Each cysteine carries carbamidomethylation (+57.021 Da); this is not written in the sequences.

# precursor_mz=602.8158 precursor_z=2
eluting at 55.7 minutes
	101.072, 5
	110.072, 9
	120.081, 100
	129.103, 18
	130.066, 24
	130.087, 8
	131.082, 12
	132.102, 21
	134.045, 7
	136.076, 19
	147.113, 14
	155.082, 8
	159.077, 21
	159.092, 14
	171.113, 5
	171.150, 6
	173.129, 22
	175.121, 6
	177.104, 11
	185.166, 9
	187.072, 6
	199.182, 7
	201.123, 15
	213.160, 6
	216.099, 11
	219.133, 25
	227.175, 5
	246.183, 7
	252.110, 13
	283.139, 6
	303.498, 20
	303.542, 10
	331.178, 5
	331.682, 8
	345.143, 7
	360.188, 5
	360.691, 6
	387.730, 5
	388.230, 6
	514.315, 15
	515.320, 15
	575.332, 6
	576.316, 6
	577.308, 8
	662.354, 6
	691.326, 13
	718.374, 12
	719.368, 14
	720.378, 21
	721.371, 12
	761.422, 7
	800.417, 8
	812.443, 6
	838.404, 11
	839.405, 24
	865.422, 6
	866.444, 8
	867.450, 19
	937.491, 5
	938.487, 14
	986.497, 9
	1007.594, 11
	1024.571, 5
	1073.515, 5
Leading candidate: TGGEVKLDWSL (prob. 99%)
Modified residues: none
Theoretical neutral mass: 1203.6136 Da
Precursor error: +2.9 ppm
Intensity explained: 19%
Backbone bonds with an ion: 7 of 10
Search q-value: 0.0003
Observed mass: 1203.617 Da
Order not fixed by the main ion series: T1-G2, K6-D8
Peak labels:
- 219.133: y2+
- 159.077: b2+
- 132.102: y1+
- 201.123: y2-H2O+
- 159.092: imm W
- 131.082: a2+
- 216.099: b3+
- 986.497: b9+
- 800.417: b8+
- 345.143: b4+
- 761.422: y6+

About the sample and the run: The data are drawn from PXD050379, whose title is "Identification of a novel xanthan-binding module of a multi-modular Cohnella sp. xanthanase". The sample was obtained from Cohnella sp. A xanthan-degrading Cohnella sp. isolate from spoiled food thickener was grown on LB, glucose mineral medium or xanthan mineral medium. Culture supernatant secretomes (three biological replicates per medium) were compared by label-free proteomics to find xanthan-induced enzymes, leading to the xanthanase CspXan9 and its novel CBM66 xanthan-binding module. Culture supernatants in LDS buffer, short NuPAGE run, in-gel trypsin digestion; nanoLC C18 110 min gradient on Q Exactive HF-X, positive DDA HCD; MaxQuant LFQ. Sample details: strain: 56 VKM B-36720; genome: JAZDQE000000000; material: culture supernatant (secretome); extract: in-gel tryptic digest. Protease for the digest: trypsin. Fragmentation used: HCD.